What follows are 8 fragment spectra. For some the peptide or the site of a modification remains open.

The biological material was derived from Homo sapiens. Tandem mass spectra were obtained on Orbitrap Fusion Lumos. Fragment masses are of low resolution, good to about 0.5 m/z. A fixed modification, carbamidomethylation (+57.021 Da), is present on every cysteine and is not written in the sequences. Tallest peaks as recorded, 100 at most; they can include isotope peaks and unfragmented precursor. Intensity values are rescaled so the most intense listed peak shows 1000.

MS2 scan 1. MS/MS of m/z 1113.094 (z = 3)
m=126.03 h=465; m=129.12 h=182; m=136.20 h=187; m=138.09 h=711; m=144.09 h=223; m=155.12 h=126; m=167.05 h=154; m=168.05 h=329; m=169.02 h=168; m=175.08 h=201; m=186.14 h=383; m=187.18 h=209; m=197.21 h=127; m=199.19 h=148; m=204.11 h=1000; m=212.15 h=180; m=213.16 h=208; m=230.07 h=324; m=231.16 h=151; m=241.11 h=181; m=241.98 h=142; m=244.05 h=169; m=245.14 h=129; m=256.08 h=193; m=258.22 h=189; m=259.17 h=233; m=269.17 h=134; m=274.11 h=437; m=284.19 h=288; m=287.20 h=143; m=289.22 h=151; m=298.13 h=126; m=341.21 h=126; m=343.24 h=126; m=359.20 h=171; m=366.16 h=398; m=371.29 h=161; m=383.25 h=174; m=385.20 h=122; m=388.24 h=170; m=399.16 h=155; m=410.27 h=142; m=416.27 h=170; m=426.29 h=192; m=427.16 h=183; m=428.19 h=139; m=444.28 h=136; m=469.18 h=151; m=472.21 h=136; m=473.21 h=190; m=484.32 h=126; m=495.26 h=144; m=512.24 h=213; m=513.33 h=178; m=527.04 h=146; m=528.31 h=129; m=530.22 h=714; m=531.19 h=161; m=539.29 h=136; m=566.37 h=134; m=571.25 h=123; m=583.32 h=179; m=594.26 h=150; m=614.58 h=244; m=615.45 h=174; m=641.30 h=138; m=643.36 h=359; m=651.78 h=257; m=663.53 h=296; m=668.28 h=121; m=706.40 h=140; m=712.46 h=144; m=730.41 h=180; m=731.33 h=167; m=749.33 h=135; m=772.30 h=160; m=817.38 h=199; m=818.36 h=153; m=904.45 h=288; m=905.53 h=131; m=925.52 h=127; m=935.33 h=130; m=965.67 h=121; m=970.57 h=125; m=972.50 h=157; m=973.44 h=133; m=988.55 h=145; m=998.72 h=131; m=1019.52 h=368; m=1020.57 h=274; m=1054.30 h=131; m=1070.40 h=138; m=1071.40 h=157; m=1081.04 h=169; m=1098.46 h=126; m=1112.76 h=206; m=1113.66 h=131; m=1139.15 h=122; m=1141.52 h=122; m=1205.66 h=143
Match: GTAPWVEEEEEEEEGS[Phospho]S[Phospho]PGEDSSSLGGGPSR
Posterior probability: 80%
Other possibilities: GT[Phospho]APWVEEEEEEEEGSS[Phospho]PGEDSSSLGGGPSR (10%); GT[Phospho]APWVEEEEEEEEGS[Phospho]SPGEDSSSLGGGPSR (5%)
The fragments leave the site open.
Organism: Homo sapiens
Observed mass: 3336.260 Da
Fragment annotation under the best match: y1 = 175.08, b3 = 230.07, y3-H2O = 341.21, y3 = 359.20, y8^2 = 366.16, y4-NH3 = 399.16, y4 = 416.27, y5 = 473.21, y6-H2O = 512.24, y6 = 530.22, y6 M+1 = 531.19, b6-H2O = 594.26, y7 = 643.36, y8 = 730.41, y9 = 817.38, y10 = 904.45, y10 M+1 = 905.53, y11 = 1019.52, y11 M+1 = 1020.57, y13 = 1205.66

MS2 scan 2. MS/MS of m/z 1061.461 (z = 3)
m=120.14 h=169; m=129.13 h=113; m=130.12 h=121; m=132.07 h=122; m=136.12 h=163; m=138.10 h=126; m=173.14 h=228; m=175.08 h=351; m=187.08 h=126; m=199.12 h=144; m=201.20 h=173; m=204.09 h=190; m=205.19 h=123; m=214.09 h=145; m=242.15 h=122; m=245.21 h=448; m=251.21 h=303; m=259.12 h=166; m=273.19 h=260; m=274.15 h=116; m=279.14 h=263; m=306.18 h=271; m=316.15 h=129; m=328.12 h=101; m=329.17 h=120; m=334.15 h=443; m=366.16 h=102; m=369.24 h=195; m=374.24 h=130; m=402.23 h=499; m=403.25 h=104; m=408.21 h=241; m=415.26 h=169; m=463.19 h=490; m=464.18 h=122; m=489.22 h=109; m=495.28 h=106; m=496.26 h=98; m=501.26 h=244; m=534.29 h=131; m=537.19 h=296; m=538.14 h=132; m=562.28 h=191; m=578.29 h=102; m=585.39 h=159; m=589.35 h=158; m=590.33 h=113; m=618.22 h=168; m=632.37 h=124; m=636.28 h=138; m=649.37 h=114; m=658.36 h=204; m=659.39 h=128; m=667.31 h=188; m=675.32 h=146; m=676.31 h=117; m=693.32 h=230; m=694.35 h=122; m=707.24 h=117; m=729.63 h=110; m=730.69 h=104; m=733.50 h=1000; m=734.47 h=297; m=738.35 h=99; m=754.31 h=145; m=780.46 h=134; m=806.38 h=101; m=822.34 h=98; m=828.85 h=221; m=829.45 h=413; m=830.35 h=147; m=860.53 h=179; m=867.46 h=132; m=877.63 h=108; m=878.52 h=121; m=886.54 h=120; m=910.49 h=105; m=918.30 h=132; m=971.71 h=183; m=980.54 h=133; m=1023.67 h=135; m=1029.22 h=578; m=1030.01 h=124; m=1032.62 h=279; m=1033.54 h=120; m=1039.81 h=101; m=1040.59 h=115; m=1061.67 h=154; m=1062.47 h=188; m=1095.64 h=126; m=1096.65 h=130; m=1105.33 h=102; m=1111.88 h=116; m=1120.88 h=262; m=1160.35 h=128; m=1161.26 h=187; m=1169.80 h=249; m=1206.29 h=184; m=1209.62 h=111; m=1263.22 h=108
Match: FWEVISDEHGIDPTGS[Phospho]YHGDSDLQLER
Posterior probability: 75%
Other possibilities: FWEVISDEHGIDPT[Phospho]GSYHGDSDLQLER (25%)
The fragments leave the site open.
Observed mass: 3181.361 Da
Fragment annotation under the best match: imm. Y = 136.12, y1 = 175.08, a2 = 306.18, b2-H2O = 316.15, b2 = 334.15, b3 = 463.19, b3 M+1 = 464.18, a4 = 534.29, b4 = 562.28, y5 = 658.36, b5 = 675.32, y14-H3PO4^2 = 780.46, y14^2 = 829.45, y7 = 860.53, y16-H3PO4^2 = 886.54, parent-H3PO4^3 = 1029.22, y9 = 1032.62, y9 M+1 = 1033.54, b22^2 = 1263.22

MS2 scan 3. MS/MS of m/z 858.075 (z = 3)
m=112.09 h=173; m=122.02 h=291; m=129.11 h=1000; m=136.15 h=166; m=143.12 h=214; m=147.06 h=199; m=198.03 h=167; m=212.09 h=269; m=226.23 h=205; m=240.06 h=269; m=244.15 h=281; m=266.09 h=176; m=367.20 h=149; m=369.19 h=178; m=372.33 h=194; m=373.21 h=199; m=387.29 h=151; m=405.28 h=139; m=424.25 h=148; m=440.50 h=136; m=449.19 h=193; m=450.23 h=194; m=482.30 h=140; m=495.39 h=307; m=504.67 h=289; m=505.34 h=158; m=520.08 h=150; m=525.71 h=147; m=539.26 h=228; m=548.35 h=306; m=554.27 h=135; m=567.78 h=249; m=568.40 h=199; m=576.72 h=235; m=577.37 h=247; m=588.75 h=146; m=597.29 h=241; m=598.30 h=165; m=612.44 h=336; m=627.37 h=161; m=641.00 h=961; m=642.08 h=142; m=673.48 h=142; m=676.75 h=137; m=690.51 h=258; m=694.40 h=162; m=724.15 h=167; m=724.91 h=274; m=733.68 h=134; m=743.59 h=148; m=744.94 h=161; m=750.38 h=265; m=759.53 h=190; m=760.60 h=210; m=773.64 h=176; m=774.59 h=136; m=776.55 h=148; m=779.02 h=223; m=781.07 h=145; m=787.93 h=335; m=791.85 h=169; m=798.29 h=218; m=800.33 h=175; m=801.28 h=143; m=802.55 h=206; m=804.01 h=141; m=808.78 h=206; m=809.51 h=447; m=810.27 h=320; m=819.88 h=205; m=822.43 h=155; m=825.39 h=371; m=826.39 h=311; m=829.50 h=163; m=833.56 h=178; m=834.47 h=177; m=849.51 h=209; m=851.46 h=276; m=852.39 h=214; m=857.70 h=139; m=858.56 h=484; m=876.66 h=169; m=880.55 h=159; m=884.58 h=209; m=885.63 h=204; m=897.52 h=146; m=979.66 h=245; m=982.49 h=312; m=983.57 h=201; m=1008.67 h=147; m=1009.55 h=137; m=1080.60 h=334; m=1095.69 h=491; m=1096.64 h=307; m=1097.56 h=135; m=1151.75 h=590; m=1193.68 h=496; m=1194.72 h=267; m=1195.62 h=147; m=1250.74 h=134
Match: REHASIDAQSGAGVPNPSTSAS[Phospho]PKK
Posterior probability: 85%
Other possibilities: REHASIDAQSGAGVPNPSTS[Phospho]ASPKK (10%)
The fragments leave the site open.
Calculated monoisotopic mass: 2571.2079 Da
Cleavages seen: 9 of 24
Organism: Homo sapiens
Observed mass: 2571.203 Da
Fragment annotation under the best match: y1-H2O or a1 = 129.11, y3 = 372.33, b3-H2O or b7^2 = 405.28, b12^2 = 612.44, b13^2 = 641.00, b14^2 or y15-H3PO4^2 = 690.51, b6 = 694.40, b7 = 809.51, parent-H3PO4^3 = 825.39, y18-H3PO4^2 = 833.56, b8 = 880.55, y9-H3PO4 = 884.58, y9 = 982.49, y9 M+1 = 983.57, b9 or b21-H2O^2 = 1008.67, b10 or y11-H3PO4 = 1095.69, y10 = 1096.64, y10 M+1 = 1097.56, y11 = 1193.68

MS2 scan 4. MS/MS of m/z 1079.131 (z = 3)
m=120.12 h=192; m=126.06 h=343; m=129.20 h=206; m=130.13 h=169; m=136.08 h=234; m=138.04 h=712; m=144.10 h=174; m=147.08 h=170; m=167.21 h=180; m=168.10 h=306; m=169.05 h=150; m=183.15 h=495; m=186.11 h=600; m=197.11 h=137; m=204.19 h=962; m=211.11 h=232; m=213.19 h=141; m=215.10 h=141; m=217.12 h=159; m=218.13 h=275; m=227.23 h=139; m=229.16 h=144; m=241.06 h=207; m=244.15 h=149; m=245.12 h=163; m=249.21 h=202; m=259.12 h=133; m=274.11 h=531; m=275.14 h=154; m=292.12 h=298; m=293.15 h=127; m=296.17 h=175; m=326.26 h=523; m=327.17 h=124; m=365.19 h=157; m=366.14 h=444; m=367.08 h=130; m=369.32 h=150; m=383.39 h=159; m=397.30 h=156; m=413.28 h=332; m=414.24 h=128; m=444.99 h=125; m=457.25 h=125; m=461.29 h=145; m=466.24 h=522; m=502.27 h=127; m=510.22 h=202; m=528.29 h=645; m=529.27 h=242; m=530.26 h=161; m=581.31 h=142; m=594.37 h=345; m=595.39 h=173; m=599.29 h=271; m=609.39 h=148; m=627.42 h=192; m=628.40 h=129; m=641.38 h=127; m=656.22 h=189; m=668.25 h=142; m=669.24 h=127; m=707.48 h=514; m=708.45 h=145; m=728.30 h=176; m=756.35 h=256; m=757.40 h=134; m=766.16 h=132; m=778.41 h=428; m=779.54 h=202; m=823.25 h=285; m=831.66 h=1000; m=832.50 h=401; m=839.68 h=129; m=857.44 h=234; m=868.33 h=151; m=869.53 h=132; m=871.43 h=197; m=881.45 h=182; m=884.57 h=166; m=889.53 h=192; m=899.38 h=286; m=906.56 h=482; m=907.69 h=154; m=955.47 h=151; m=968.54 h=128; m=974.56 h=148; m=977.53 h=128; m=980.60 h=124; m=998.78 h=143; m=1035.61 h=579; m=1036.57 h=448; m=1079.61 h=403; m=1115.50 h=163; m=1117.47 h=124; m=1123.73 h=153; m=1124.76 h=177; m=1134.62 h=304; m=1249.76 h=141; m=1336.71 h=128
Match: ESPFSS[Phospho]EEEEEDVPLDSDVEQALQTFAK
Posterior probability: 45%
Other possibilities: ESPFS[Phospho]SEEEEEDVPLDSDVEQALQTFAK (35%); ES[Phospho]PFSSEEEEEDVPLDSDVEQALQTFAK (15%)
The fragments leave the site open.
Organism: Homo sapiens
Observed mass: 3234.371 Da
Fragment annotation under the best match: imm. F = 120.12, y1 = 147.08, y3^2 = 183.15, b2 = 217.12, y2 = 218.13, b3-H2O = 296.17, y3 = 365.19, b4 = 461.29, y4 = 466.24, y5 = 594.37, y5 M+1 = 595.39, y6 = 707.48, y6 M+1 = 708.45, y7 = 778.41, y7 M+1 = 779.54, y15^2 = 831.66, y16^2 = 881.45, y8-NH3 = 889.53, y8 = 906.56, y8 M+1 = 907.69, y9 = 1035.61, y9 M+1 = 1036.57, y10 = 1134.62, y11 = 1249.76, y12 = 1336.71

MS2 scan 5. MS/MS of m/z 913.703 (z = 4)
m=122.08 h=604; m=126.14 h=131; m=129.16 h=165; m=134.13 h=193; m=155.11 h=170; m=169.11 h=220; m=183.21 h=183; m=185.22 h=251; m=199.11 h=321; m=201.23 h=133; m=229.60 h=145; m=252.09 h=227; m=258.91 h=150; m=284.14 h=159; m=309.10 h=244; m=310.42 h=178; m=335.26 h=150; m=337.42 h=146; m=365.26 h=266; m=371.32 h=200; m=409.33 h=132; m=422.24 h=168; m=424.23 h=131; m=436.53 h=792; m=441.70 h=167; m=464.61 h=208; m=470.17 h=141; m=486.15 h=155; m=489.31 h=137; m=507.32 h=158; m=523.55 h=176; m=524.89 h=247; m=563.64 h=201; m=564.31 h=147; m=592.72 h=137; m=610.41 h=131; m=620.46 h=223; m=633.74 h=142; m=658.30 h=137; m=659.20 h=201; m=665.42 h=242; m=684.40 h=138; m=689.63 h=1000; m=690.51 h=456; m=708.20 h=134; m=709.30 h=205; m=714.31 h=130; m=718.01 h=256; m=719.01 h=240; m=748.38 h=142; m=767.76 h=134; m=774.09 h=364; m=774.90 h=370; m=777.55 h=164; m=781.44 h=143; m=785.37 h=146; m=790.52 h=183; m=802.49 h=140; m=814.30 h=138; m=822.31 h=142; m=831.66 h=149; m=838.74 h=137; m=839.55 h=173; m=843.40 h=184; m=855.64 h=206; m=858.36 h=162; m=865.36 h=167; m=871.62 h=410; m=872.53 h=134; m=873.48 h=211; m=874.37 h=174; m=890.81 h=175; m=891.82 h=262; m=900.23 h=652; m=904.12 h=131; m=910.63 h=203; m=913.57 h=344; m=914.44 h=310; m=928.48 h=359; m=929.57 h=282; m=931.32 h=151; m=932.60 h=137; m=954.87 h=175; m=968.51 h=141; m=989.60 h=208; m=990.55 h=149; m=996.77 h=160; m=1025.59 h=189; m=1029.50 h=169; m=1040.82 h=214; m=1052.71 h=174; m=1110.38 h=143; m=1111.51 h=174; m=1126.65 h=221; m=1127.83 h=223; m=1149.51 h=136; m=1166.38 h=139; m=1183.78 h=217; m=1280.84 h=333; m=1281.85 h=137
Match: EKVVS[Phospho]PPATPDNPADSPAPGPLGPPGPTGPPGPPGPPR
Posterior probability: 90%
Other possibilities: EKVVSPPAT[Phospho]PDNPADSPAPGPLGPPGPTGPPGPPGPPR (5%)
The fragments leave the site open.
Calculated monoisotopic mass: 3650.7770 Da
Cleavages seen: 11 of 37
Organism: Homo sapiens
Observed mass: 3650.783 Da
Fragment annotation under the best match: b7^2 or y4-NH3 = 409.33, y9^2 = 436.53, y5 = 523.55, y6 = 620.46, y15^2 = 689.63, y17^2 or y8 = 774.90, b8-H3PO4 = 790.52, y9 = 871.62, y9 M+1 = 872.53, y20^2 = 900.23, y10-H2O = 910.63, y10 = 928.48, b9 = 989.60, b9 M+1 = 990.55, y11 = 1029.50, y12 = 1126.65, y13 = 1183.78, y14 = 1280.84, y14 M+1 = 1281.85

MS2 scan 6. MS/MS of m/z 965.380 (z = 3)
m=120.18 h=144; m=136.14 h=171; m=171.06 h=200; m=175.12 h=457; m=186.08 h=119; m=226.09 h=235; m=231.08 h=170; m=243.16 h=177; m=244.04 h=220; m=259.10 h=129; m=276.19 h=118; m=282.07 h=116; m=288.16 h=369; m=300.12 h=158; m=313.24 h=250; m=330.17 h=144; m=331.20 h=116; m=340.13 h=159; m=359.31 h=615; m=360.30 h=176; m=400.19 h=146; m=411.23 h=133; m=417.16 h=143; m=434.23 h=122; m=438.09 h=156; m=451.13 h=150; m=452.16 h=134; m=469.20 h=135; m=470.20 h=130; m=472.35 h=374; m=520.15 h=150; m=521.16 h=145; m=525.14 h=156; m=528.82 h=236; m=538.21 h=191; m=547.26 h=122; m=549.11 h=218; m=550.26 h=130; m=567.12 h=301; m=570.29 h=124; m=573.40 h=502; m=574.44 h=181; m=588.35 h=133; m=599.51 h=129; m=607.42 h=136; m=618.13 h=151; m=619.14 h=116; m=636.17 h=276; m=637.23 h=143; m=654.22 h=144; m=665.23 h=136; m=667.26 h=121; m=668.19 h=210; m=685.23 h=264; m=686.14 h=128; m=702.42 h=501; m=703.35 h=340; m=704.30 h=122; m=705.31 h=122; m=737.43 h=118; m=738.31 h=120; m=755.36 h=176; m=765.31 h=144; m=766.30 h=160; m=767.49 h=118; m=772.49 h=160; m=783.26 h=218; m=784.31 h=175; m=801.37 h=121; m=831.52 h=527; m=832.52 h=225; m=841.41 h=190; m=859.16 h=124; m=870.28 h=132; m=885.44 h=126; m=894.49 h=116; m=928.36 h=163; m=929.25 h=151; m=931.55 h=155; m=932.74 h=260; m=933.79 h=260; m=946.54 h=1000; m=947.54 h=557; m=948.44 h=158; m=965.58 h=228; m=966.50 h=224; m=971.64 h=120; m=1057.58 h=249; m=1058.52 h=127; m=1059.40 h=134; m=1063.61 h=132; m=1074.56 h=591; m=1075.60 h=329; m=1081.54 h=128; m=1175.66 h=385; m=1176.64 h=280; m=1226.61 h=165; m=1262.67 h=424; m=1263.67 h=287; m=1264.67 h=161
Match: SS[Phospho]SNESFSSNQS[Phospho]TESTQDEETLALR
Posterior probability: 15%
Other possibilities: S[Phospho]SSNESFSSNQS[Phospho]TESTQDEETLALR (10%); SSS[Phospho]NESFSSNQS[Phospho]TESTQDEETLALR (10%); SS[Phospho]SNESFSSNQST[Phospho]ESTQDEETLALR (5%); anything else (60%)
The fragments leave the site open.
Observed mass: 2893.118 Da
Fragment annotation under the best match: imm. F = 120.18, y1 = 175.12, y2 = 288.16, y3 = 359.31, y3 M+1 = 360.30, b4-H2O = 438.09, y4 = 472.35, b5-H2O = 567.12, y5 = 573.40, y5 M+1 = 574.44, y10^2 = 588.35, b6-H2O = 654.22, y6 = 702.42, y7 = 831.52, y7 M+1 = 832.52, y15^2 = 894.49, parent-H3PO4^3 = 932.74, y8 = 946.54, y8 M+1 = 947.54, y9-NH3 = 1057.58, y9-NH3 M+1 = 1058.52, y9 = 1074.56, y9 M+1 = 1075.60, y10 = 1175.66, y10 M+1 = 1176.64, y11 = 1262.67, y11 M+1 = 1263.67

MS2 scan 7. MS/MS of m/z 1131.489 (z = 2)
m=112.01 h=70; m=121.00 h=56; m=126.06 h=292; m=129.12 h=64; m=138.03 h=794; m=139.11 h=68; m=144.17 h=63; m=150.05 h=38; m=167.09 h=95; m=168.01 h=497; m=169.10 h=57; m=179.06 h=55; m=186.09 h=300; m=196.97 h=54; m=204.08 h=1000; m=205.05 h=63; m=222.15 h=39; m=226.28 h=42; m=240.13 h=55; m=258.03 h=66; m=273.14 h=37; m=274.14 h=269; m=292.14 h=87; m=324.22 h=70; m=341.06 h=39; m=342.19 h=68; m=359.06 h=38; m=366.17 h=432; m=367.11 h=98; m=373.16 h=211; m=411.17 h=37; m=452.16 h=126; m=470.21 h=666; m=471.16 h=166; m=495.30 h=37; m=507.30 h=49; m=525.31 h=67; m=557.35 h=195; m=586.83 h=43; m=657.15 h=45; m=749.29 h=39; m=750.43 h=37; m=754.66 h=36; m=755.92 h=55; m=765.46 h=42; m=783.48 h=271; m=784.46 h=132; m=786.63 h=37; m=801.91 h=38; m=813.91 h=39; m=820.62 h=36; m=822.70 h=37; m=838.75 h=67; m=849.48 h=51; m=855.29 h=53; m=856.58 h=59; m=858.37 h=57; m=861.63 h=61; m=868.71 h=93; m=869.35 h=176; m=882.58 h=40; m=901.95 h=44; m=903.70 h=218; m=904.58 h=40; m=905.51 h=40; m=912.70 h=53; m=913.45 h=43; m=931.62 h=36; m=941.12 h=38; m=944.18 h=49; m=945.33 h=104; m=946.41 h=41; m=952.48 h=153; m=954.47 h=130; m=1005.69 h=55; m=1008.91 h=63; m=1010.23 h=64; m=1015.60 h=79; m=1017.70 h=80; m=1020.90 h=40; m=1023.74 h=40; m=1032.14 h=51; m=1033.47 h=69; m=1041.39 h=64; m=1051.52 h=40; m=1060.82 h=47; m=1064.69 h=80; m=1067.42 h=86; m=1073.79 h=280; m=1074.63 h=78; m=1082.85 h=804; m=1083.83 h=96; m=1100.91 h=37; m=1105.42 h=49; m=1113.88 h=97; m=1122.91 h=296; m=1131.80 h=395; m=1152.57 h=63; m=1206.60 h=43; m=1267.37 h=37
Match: EKTPS[Phospho]PKEEDEEPESPPEK
Posterior probability: 98%
Calculated monoisotopic mass: 2260.9624 Da
Cleavages seen: 7 of 18
Organism: Homo sapiens
Observed mass: 2260.963 Da
Fragment annotation: y1-H2O = 129.12, b2-H2O = 240.13, b3-H2O = 341.06, b3-NH3 = 342.19, b3 = 359.06, y3 = 373.16, y4-H2O = 452.16, y4 = 470.21, y4 M+1 = 471.16, b5-H3PO4 = 525.31, y5 = 557.35, y7-H2O = 765.46, y7 = 783.48, y7 M+1 = 784.46, y16-H3PO4^2 or y15^2 = 903.70, b16^2 or b17-H3PO4^2 = 945.33, y16^2 = 952.48, y9 = 1041.39, y18^2 = 1067.42, parent-H3PO4^2 = 1082.85

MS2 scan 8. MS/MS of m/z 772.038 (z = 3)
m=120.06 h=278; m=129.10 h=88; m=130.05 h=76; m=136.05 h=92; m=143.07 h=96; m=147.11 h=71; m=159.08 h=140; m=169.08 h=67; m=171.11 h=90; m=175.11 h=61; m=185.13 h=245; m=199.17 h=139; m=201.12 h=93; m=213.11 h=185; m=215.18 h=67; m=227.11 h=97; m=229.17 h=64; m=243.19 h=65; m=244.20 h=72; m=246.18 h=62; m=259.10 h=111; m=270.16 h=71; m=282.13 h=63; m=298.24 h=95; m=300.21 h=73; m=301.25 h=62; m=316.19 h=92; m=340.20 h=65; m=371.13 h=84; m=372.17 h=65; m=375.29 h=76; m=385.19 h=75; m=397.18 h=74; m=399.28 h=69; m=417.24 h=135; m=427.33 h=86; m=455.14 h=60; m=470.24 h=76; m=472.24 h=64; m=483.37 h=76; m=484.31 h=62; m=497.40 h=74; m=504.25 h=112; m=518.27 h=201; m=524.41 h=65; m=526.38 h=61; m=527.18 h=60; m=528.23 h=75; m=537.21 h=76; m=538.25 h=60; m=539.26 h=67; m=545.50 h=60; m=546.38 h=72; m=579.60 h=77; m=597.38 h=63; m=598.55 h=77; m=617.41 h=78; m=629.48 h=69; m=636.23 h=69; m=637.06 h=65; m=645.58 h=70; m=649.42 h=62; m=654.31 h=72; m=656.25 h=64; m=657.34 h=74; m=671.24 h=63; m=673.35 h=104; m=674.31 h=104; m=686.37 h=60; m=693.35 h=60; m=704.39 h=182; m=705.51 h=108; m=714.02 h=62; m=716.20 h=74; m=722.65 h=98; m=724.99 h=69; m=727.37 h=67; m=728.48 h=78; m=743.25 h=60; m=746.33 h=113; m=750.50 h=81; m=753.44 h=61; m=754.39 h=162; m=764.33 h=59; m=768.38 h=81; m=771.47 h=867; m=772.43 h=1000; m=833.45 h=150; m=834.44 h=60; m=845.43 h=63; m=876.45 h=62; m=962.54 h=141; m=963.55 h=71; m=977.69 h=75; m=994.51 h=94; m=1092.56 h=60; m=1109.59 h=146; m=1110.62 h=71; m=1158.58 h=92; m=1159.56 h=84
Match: IVASTLS[Phospho]NPELFEEWTGNVK
Posterior probability: 85%
Other possibilities: IVAST[Phospho]LSNPELFEEWTGNVK (10%); IVAS[Phospho]TLSNPELFEEWTGNVK (5%)
The fragments leave the site open.
Calculated monoisotopic mass: 2313.0930 Da
Cleavages seen: 12 of 19
Organism: Homo sapiens
Observed mass: 2313.092 Da
Fragment annotation under the best match: imm. F = 120.06, y1-H2O = 129.10, y1 = 147.11, imm. W = 159.08, a2 = 185.13, b2 = 213.11, y2-NH3 = 229.17, y2 = 246.18, b4 = 371.13, y4-H2O = 399.28, y4 = 417.24, b5 = 472.24, y5 = 518.27, b7-H3PO4 = 654.31, y6-H2O = 686.37, y6 = 704.39, y6 M+1 = 705.51, y12^2 = 724.99, b8-H3PO4 = 768.38, y7 = 833.45, y7 M+1 = 834.44, y8 = 962.54, b10-H3PO4 = 994.51, y9 = 1109.59, y9 M+1 = 1110.62